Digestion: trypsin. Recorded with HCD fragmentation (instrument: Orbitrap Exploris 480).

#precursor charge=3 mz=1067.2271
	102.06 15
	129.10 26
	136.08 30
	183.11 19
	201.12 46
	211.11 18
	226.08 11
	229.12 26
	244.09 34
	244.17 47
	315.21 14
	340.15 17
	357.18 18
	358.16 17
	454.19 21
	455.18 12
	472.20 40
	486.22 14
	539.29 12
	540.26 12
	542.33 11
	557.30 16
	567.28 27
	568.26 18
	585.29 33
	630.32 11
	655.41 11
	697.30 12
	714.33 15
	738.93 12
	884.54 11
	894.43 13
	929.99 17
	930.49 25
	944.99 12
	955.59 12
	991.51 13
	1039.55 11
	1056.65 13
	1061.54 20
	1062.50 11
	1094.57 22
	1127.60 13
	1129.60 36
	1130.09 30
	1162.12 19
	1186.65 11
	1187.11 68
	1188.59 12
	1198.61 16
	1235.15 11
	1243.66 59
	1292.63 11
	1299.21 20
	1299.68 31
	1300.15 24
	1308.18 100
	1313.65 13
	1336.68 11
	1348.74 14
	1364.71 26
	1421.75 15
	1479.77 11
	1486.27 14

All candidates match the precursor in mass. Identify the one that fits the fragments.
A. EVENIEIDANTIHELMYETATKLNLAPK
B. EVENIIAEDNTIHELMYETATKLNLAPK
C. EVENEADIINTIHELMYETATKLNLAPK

EVENIEIDANTIHELMYETATKLNLAPK, option A.

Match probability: 0.90
What each peak is: 244.17 [y2], 315.21 [y3], 542.33 [y5], 655.41 [y6], 884.54 [y8], 955.59 [y9], 1056.65 [y10], 1348.74 [y12], 1479.77 [y13], 929.99 [y16++], 1129.60 [y20++], 1187.11 [y21++], 1243.66 [y22++], 1308.18 [y23++], 1364.71 [y24++], 1421.75 [y25++], 1486.27 [y26++], 229.12 [b2], 358.16 [b3], 472.20 [b4], 585.29 [b5], 714.33 [b6], 129.10 [y1-H2O], 1235.15 [y22-NH3++], 1299.68 [y23-NH3++], 211.11 [b2-H2O], 340.15 [b3-H2O], 454.19 [b4-H2O], 455.18 [b4-NH3], 567.28 [b5-H2O], 568.26 [b5-NH3], 697.30 [b6-NH3], 102.06 [a1], 201.12 [a2], 557.30 [a5], 1061.54 [p-NH3+++], 226.08 [int(EN-H2O)], 244.09 [int(EN)], 357.18 [int(ENI)], 486.22 [int(ENIE)], 136.08 [imm Y], 930.49 [y16++ M+1]